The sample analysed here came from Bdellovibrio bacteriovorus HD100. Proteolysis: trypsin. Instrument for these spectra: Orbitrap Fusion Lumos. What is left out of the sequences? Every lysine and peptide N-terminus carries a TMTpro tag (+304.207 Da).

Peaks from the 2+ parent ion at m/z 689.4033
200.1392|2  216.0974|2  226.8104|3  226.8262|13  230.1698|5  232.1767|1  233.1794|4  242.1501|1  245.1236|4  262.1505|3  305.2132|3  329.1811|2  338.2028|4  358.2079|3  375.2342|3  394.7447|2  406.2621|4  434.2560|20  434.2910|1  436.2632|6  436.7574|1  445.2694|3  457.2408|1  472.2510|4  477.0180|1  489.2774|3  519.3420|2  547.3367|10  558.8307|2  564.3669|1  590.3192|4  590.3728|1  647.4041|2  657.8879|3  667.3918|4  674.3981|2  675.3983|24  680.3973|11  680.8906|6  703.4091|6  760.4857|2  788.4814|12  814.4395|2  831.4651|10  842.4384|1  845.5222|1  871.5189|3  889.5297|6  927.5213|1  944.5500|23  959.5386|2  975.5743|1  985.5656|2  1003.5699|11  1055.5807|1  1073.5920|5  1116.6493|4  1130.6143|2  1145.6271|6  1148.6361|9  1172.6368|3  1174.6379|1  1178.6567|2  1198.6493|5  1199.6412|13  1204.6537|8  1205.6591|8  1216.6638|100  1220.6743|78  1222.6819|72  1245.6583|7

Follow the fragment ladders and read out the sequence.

Precursor (2+) at m/z 689.4033: neutral mass 1376.792 Da.

Reading from the C-terminal end, the y series starts at water plus a proton (19.018):
y2 262.1505: +243.1327 = a gap that fits R + S (order open)
y3 375.2342: +113.0837 = L/I
y4 489.2774: +114.0432 = N
y5 590.3192: +101.0418 = T
y6 703.4091: +113.0899 = L/I
y7 831.4651: +128.0560 = Q
y8 944.5500: +113.0849 = L/I
Difference between MH+ and the last y ion: 433.25 = E with the terminal +304.21

Reading from the N-terminal end, the b series starts at a proton (1.007):
b1 434.2560: +433.2487 = E with the terminal +304.21
b2 547.3367: +113.0807 = L/I
b3 675.3983: +128.0616 = Q
b4 788.4814: +113.0831 = L/I
b5 889.5297: +101.0483 = T
b6 1003.5699: +114.0402 = N
b7 1116.6493: +113.0794 = L/I
Difference between MH+ less water and the last b ion: 243.14 = a gap that fits R + S (order open)

From these steps alone: ELQLTNL{243.1327}. Each L may be isoleucine.

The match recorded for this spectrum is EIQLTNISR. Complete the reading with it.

Gap 243.1327 -> SR (243.133)
Whole peptide: calculated 1376.795 Da, measured 1376.792.

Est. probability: 0.99
Annotated peaks: 245.1236 y2-NH3, 262.1505 y2, 305.2132 intact tag, 329.1811 internal LTN, 358.2079 y3-NH3, 375.2342 y3, 406.2621 a1, 434.2560 b1, 457.2408 internal QLTN, 472.2510 y4-NH3, 489.2774 y4, 519.3420 a2, 547.3367 b2, 590.3192 y5, 647.4041 a3, 675.3983 b3, 680.3973 p-H2O++, 680.8906 p-NH3++, 703.4091 y6, 760.4857 a4, 788.4814 b4, 814.4395 y7-NH3, 831.4651 y7, 871.5189 b5-H2O, 889.5297 b5, 927.5213 y8-NH3, 944.5500 y8, 975.5743 a6, 985.5656 b6-H2O, 1003.5699 b6, 1116.6493 b7